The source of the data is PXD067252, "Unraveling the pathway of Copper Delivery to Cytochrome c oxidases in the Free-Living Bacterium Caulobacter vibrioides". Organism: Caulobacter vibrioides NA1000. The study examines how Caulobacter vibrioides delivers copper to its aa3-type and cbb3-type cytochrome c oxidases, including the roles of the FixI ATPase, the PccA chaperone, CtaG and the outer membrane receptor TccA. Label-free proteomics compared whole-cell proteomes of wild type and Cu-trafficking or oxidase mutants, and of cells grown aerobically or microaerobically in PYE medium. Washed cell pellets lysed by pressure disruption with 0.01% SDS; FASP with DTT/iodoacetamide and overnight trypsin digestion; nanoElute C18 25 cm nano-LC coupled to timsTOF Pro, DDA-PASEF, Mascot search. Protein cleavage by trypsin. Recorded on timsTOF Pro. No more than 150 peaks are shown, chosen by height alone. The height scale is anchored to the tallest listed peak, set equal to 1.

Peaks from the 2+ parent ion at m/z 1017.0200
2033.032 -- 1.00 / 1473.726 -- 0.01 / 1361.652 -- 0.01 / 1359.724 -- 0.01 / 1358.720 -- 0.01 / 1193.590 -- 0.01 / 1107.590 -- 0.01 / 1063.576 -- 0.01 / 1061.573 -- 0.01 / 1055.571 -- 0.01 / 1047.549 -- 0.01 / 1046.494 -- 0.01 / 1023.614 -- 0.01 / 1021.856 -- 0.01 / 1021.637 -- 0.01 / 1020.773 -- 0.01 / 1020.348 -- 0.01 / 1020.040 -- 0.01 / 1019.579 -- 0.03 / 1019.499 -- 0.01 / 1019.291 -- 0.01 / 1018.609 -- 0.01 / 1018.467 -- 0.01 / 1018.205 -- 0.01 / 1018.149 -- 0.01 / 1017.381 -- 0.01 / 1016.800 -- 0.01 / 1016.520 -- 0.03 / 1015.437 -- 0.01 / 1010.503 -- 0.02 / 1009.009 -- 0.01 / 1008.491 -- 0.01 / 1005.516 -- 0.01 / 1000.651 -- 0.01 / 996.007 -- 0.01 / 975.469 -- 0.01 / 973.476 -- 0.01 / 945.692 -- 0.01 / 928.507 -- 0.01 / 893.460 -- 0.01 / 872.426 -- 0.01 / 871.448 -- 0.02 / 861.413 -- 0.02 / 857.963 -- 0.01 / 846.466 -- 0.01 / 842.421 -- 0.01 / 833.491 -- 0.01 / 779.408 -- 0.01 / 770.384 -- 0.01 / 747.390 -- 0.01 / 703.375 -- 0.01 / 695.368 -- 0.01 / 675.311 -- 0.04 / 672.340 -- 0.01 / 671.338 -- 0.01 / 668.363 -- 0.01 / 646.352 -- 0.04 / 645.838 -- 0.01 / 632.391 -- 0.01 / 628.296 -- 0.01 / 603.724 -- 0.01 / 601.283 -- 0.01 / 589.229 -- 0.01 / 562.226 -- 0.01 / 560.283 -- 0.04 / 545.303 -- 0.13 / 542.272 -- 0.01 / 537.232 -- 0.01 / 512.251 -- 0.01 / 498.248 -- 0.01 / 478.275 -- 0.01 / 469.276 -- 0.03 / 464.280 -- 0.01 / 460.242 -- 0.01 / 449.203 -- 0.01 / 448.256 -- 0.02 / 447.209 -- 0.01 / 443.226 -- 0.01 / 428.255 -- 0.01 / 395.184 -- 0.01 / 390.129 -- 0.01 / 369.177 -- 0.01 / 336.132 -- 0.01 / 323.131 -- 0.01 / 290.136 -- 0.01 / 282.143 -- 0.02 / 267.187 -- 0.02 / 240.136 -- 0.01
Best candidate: TGC(+57.02)KLDPVTNTVTTPPGFK (highly likely)
Mods: carbamidomethylation on C3
Molecular formula: C89H145N23O29S
Precursor mass error: -2.2 ppm
Intensity explained: 69%
Precursor neutral mass: 2032.025 Da
Annotated peaks:
p: 2033.03
y5: 545.30
b5: 560.28
y6: 646.35
b6: 675.31
b8: 871.45
y4: 448.26
b17-H2O²⁺: 861.41
b4: 447.21
y16²⁺: 857.96
b5-H2O: 542.27
p-NH3²⁺: 1008.49
y13 13C: 1359.72
y7: 747.39
y10: 1061.57
y8: 846.47
y13: 1358.72
y14: 1473.73